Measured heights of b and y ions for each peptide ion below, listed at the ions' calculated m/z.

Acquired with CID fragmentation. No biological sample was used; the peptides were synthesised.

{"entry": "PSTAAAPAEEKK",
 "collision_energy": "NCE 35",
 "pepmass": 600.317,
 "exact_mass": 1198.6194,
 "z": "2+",
 "mz": [185.0921, 275.2078, 286.1397, 357.1768, 386.7136, 404.2504, 422.2322, 428.2140, 457.7507, 499.2511, 508.2746, 527.2642, 533.2930, 551.7906, 667.3409, 701.3828, 772.4199, 796.3835, 843.4570, 914.4942, 925.4261, 1015.5419, 1053.5211, 1102.5739],
 "abundance": [3, 10, 5, 9, 6, 7, 4, 13, 3, 80, 32, 7, 3, 27, 2, 100, 62, 8, 53, 25, 16, 23, 11, 6],
 "assignment": ["b2", "y2", "b3", "b4", "y7 2+", "y3", "y8 2+", "b5", "y9 2+", "b6", "y10 2+", "b11 2+", "y4", "y11 2+", "b8", "y6", "y7", "b9", "y8", "y9", "b10", "y10", "b11", "y11"]}

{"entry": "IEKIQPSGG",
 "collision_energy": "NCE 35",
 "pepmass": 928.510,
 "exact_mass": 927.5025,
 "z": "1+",
 "mz": [317.1456, 371.2289, 445.2041, 484.3130, 558.2882, 612.3715, 686.3832, 709.4243, 796.4564, 815.4258, 853.4778],
 "abundance": [7, 7, 13, 19, 6, 100, 22, 5, 11, 3, 80],
 "assignment": ["y4", "b3", "y5", "b4", "y6", "b5", "y7", "b6", "b7", "y8", "b8"]}

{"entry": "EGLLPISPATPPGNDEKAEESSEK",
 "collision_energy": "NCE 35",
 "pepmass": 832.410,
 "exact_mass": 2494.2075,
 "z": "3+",
 "mz": [300.1554, 413.2395, 623.3763, 710.4083, 758.8417, 809.3655, 893.4105, 894.4623, 936.9265, 979.5459, 993.4686, 1041.9949, 1098.5370],
 "abundance": [3, 3, 1, 2, 13, 1, 20, 5, 17, 2, 3, 100, 5],
 "assignment": ["b3", "b4", "b6", "b7", "y14 2+", "y15 2+", "y17 2+", "b18 2+", "y18 2+", "b10", "y19 2+", "y20 2+", "y21 2+"]}

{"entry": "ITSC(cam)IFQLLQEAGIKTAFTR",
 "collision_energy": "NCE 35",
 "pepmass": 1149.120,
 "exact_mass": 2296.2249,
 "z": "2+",
 "mz": [423.2350, 462.2017, 494.2722, 547.3036, 575.2858, 595.3198, 611.3329, 667.8750, 722.3542, 723.4148, 724.4170, 788.4463, 836.4988, 850.4128, 861.9805, 893.5203, 902.4873, 918.5225, 938.0059, 963.4968, 964.5574, 998.5378, 1011.5400, 1042.0538, 1062.0640, 1076.5809, 1092.5778, 1093.6000, 1204.6394, 1221.6586, 1333.6820, 1334.7427, 1404.7191, 1447.8268, 1461.7406, 1574.8247, 1575.8854, 1722.9537, 1803.9673, 1836.0378, 1875.0044],
 "abundance": [6, 5, 12, 3, 4, 33, 3, 3, 4, 54, 14, 6, 16, 14, 20, 76, 4, 13, 1, 23, 80, 13, 6, 20, 2, 18, 19, 75, 29, 84, 15, 100, 8, 52, 9, 11, 35, 34, 10, 3, 4],
 "assignment": ["y3", "b4", "y4", "y10 2+", "b5", "y5", "y11 2+", "y12 2+", "b6", "y6", "y13 2+", "y14 2+", "y7", "b7", "y15 2+", "y8", "b16 2+", "y16 2+", "b17 2+", "b8", "y9", "y17 2+", "b18 2+", "y18 2+", "b19 2+", "b9", "y19 2+", "y10", "b10", "y11", "b11", "y12", "b12", "y13", "b13", "b14", "y14", "y15", "b16", "y16", "b17"]}

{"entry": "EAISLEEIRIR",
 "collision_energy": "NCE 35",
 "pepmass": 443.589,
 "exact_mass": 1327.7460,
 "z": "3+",
 "mz": [279.1977, 343.7190, 408.2403, 464.7823, 508.2984, 564.8404],
 "abundance": [1, 6, 50, 24, 100, 7],
 "assignment": ["y4 2+", "y5 2+", "y6 2+", "y7 2+", "y8 2+", "y9 2+"]}

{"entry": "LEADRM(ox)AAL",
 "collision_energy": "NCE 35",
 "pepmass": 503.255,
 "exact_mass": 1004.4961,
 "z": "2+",
 "mz": [203.1390, 243.1339, 314.1711, 366.6709, 382.1920, 402.1895, 421.2115, 429.1980, 437.7080, 446.7133, 577.3126, 585.2991, 692.3396, 732.3345, 763.3767, 803.3716, 874.4088, 892.4193],
 "abundance": [6, 26, 4, 3, 4, 21, 2, 18, 100, 14, 4, 3, 7, 3, 57, 19, 21, 4],
 "assignment": ["y2", "b2", "b3", "b6 2+", "y7 2+", "b7 2+", "y4", "b4", "b8 2+", "y8 2+", "y5", "b5", "y6", "b6", "y7", "b7", "b8", "y8"]}

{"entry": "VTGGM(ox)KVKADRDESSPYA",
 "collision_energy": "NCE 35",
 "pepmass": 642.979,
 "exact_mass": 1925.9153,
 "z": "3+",
 "mz": [201.1234, 253.1183, 315.1663, 350.1711, 437.2031, 444.7522, 502.2657, 524.2351, 580.3162, 590.2966, 619.7860, 669.3203, 689.3651, 702.3510, 745.8670, 789.3831, 835.3961, 837.9094, 863.9069, 888.4971, 914.4307, 919.4411, 924.4058, 1110.4698],
 "abundance": [4, 2, 1, 16, 2, 1, 4, 1, 10, 2, 5, 1, 4, 9, 8, 100, 2, 7, 45, 2, 14, 49, 2, 1],
 "assignment": ["b2", "y2", "b4", "y3", "y4", "b9 2+", "b10 2+", "y5", "b11 2+", "b6", "y11 2+", "y12 2+", "b7", "b13 2+", "b14 2+", "b15 2+", "y15 2+", "b16 2+", "y16 2+", "b9", "y17 2+", "b17 2+", "y8", "y10"]}

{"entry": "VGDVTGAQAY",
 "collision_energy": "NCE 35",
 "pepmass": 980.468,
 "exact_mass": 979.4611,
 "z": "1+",
 "mz": [381.1768, 472.2402, 509.2354, 529.2617, 600.2988, 610.2831, 709.3515, 728.3574, 799.3945, 824.3785, 881.4000],
 "abundance": [3, 2, 4, 3, 28, 20, 4, 61, 100, 4, 2],
 "assignment": ["y3", "b5", "y5", "b6", "b7", "y6", "y7", "b8", "b9", "y8", "y9"]}

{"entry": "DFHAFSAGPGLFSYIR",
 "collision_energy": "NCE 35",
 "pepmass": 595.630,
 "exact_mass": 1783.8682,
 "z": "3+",
 "mz": [236.1030, 263.1026, 288.2030, 343.1870, 400.1616, 451.2664, 465.7089, 476.7662, 494.2196, 505.2769, 538.2984, 540.7955, 550.7616, 584.3115, 618.2671, 624.2958, 667.8118, 685.3668, 749.3435, 761.8937, 776.3362, 798.4509, 805.8856, 833.3577, 835.4279, 855.4723, 987.4319, 1100.5160],
 "abundance": [2, 14, 2, 2, 1, 5, 1, 15, 3, 6, 14, 2, 20, 2, 1, 14, 7, 22, 3, 100, 2, 3, 4, 5, 1, 2, 3, 2],
 "assignment": ["b4 2+", "b2", "y2", "y5 2+", "b3", "y3", "b9 2+", "y8 2+", "b10 2+", "y9 2+", "y4", "y10 2+", "b11 2+", "y11 2+", "b5", "b12 2+", "b13 2+", "y5", "b14 2+", "y14 2+", "b7", "y6", "b15 2+", "b8", "y15 2+", "y7", "b10", "b11"]}

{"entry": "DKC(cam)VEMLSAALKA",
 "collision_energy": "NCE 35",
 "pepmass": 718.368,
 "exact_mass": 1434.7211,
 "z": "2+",
 "mz": [218.1499, 244.1292, 331.2340, 402.2711, 404.1598, 473.3082, 503.2282, 516.7916, 553.2545, 560.3402, 596.8069, 609.7965, 632.2708, 660.8544, 673.4243, 763.3113, 804.4648, 876.3954, 933.5074, 963.4274, 1032.5758, 1034.4645, 1105.5016, 1192.6064, 1218.5857],
 "abundance": [12, 9, 9, 12, 21, 18, 24, 3, 9, 39, 9, 6, 30, 64, 76, 21, 45, 42, 85, 18, 70, 18, 42, 100, 97],
 "assignment": ["y2", "b2", "y3", "y4", "b3", "y5", "b4", "y10 2+", "b10 2+", "y6", "y11 2+", "b11 2+", "b5", "y12 2+", "y7", "b6", "y8", "b7", "y9", "b8", "y10", "b9", "b10", "y11", "b11"]}

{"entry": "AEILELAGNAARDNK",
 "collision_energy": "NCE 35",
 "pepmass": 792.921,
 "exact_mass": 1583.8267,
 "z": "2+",
 "mz": [261.1557, 314.1711, 376.1827, 427.2551, 515.2755, 532.2838, 556.2977, 579.7968, 603.3209, 605.3329, 636.3387, 662.8464, 669.3818, 674.3580, 692.8808, 719.8679, 740.4189, 757.4021, 797.4404, 845.4224, 911.4833, 916.4595, 982.5204, 1029.5436, 1053.5575, 1158.5862, 1209.6586, 1271.6703, 1324.6855, 1384.7543, 1438.7285],
 "abundance": [13, 17, 4, 10, 7, 11, 19, 8, 14, 2, 23, 2, 14, 16, 44, 3, 13, 5, 1, 100, 3, 82, 9, 52, 3, 29, 17, 9, 58, 1, 11],
 "assignment": ["y2", "b3", "y3", "b4", "y10 2+", "y4", "b5", "y11 2+", "y5", "b12 2+", "y12 2+", "b13 2+", "b6", "y6", "y13 2+", "b14 2+", "b7", "y14 2+", "b8", "y8", "b9", "y9", "b10", "y10", "b11", "y11", "b12", "y12", "b13", "y13", "b14"]}

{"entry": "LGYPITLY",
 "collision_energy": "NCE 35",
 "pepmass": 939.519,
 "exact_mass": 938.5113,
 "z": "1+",
 "mz": [396.2129, 431.2289, 544.3130, 606.3497, 645.3607, 758.4447, 769.4131],
 "abundance": [2, 6, 18, 66, 38, 100, 16],
 "assignment": ["y3", "b4", "b5", "y5", "b6", "b7", "y6"]}